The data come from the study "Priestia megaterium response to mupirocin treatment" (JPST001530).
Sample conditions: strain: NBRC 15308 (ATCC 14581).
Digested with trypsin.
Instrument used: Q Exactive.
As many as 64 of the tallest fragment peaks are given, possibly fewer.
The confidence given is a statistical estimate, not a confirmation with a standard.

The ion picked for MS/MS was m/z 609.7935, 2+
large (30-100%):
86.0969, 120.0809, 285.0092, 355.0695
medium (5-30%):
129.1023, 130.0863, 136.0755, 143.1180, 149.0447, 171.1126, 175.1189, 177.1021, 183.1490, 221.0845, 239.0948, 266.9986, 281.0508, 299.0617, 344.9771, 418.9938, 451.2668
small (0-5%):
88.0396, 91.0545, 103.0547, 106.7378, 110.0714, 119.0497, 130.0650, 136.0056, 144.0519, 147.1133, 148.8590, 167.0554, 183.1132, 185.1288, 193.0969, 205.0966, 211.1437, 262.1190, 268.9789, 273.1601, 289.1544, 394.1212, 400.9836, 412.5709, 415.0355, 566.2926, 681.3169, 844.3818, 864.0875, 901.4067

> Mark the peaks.
86.0969 is immonium L/I, 88.0396 is immonium D, 120.0809 is immonium F, 136.0755 is immonium Y, 143.1180 is a2, 171.1126 is b2, 175.1189 is y1, 262.1190 is internal GFG, 394.1212 is internal YDD, 451.2668 is y3, 566.2926 is y4, 681.3169 is y5, 844.3818 is y6, 901.4067 is y7

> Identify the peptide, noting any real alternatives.
IGFGYDDYLR (almost certain)

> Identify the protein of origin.
IucA / IucC family protein (BG04_980, A0A0B6ABU1), residues 163 to 172.

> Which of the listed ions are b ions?
b2.